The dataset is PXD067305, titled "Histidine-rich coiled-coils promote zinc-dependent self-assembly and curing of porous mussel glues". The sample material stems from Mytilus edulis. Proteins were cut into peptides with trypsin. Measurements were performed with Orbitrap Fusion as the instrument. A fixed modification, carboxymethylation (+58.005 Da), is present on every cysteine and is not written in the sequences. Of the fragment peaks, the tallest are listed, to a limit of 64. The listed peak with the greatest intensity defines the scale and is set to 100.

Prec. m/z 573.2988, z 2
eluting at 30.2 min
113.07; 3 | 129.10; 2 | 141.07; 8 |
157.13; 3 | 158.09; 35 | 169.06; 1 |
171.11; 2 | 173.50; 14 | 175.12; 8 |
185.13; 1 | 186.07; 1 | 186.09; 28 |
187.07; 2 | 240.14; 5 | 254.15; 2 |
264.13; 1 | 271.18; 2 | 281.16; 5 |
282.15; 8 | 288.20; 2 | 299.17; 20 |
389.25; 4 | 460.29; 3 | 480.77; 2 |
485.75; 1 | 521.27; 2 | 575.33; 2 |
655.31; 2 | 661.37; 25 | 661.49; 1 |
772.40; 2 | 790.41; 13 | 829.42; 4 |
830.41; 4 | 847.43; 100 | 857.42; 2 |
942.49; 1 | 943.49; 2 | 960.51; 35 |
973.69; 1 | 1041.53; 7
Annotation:
157.13 → int AL-CO
158.09 → a2
169.06 → b2-NH3
171.11 → int LG
175.12 → y1
185.13 → int AL
186.09 → b2
187.07 → int GE
271.18 → a3
281.16 → b3-H2O
282.15 → b3-NH3
288.20 → y2
299.17 → b3
389.25 → y3
460.29 → y4
480.77 → y9^2+
661.37 → y6
772.40 → y7-H2O
790.41 → y7
829.42 → y8-H2O
830.41 → y8-NH3
847.43 → y8
943.49 → y9-NH3
960.51 → y9
Best match: NALGESNATIR - firm
PTMs: none
Molecular formula: C46H80N16O18
Calculated monoisotopic mass: 1144.5836 Da
Precursor error: -0.5 ppm
Intensity explained: 85%
Protein match: Twitchin (MEDL_6078, A0A8S3Q6B2)
Organism: Mytilus edulis
Precursor neutral mass: 1144.583 Da